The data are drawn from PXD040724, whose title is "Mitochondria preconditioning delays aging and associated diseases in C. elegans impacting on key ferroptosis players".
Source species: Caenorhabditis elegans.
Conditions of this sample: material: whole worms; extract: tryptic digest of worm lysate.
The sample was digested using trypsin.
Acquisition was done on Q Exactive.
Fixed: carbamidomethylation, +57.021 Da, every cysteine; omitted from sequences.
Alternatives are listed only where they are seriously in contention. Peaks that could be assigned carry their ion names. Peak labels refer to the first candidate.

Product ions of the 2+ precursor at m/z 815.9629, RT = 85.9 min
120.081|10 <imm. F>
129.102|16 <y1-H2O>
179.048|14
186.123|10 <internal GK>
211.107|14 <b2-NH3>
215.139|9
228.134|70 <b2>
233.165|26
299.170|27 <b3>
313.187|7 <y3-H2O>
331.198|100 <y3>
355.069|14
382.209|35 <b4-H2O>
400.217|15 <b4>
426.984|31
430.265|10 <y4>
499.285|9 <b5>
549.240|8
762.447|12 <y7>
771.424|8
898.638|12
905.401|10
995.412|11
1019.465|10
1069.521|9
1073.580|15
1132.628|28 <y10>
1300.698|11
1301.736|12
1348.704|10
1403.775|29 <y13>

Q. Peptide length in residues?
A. 15 amino acid residues.

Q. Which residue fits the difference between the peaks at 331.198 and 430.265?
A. Here the gap is 99.067, a match for valine (V) with its residue mass of 99.068.

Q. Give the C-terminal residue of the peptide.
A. K, lysine.

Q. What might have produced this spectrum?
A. VQATVQEIFGKVPSK 99%

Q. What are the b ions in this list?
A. b2, b3, b4 and b5.